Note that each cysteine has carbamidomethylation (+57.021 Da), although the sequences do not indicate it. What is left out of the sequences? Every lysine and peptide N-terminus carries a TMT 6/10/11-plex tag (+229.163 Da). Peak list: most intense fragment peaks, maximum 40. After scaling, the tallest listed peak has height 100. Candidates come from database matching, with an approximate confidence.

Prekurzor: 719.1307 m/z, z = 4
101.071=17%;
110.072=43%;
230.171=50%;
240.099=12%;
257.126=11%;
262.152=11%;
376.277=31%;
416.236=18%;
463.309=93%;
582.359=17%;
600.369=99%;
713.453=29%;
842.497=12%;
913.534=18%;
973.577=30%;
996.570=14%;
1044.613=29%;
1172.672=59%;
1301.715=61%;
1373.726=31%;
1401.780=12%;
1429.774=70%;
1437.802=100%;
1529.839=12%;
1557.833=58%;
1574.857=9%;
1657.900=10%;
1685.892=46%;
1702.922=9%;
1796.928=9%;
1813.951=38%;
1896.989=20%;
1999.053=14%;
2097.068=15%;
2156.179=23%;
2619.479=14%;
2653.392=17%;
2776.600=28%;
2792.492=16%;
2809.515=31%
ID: ADAEKAQEQQQQM(ox)AELHSK, 99%
Modifications: oxidation on M13; Formula: C112[13C]12H204N31[15N]3O41S; Monoisotopic mass: 2872.4958 Da; Precursor error: -0.7 ppm; Explained intensity: 74%; Bond coverage: 15 of 18; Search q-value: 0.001; Taxon: Homo sapiens; Order not fixed by the main ion series: A1-D2, A3-K5
Peak labels:
mz,ion
376.277,y1
463.309,y2
600.369,y3
713.453,y4
842.497,y5
913.534,y6
416.236,b2
973.577,b5
1044.613,b6
1172.672,b7
1301.715,b8
1429.774,b9
1557.833,b10
1685.892,b11
1813.951,b12
582.359,y3-H2O
996.570,y7-CH4SO
1796.928,b12-NH3
1896.989,b13-CH4SO
2097.068,b15-CH4SO
1401.780,a9
1529.839,a10
1657.900,a11
257.126,internal-QQ
101.071,imm. Q
110.072,imm. H
230.171,tag ion

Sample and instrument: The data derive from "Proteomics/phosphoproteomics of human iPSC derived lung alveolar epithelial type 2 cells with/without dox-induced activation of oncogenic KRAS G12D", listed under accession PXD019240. Species sampled: Homo sapiens. Sample conditions: strain: iPSC line with NKX2-1 GFP and SFTPC tdTomato reporters; material: iPSC-derived alveolar epithelial type 2 cells; genotype: doxycycline-inducible KRAS G12D in AAVS1; extract: whole proteome; tmt mix: doxycycline vs vehicle. Peptides were produced with trypsin as the protease. Which instrument? Q Exactive HF-X. Charge deconvolution was applied to those fragments whose charge was readable.